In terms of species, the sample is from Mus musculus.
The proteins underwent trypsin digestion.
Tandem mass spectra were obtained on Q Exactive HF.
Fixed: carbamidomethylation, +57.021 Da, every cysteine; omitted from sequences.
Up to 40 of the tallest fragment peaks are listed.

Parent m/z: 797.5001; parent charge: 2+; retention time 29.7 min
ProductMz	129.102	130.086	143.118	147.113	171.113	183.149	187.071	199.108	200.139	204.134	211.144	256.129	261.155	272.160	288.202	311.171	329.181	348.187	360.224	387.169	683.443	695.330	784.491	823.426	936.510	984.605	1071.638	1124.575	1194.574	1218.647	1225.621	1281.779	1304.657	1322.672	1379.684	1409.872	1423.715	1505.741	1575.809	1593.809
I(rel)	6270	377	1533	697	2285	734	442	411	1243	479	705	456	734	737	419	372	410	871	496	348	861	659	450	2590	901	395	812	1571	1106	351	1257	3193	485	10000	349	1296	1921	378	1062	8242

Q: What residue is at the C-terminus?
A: Lysine, symbol K.

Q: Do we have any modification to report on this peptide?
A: No reportable modification.

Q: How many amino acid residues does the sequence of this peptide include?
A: 16 residues in total.

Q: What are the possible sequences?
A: IAKPLSSLTPLIAAAK
Assignment confidence: confident

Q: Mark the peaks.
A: 129.102 y1-H2O | 130.086 y1-NH3 | 147.113 y1 | 200.139 y2-H2O | 272.160 y3-NH3 | 360.224 y4 | 683.443 y7 | 784.491 y8 | 984.605 y10 | 1071.638 y11 | 1281.779 y13 | 1409.872 y14

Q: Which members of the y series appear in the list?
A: y1, y4, y7, y8, y10, y11, y13 and y14.

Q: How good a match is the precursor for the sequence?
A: A theoretical m/z of 797.5005 puts the error at -0.6 ppm.

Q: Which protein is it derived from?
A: non-specific serine/threonine protein kinase (Pak1, G5E884), residues 522 to 537.

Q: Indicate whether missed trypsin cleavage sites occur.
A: Missed sites: 0.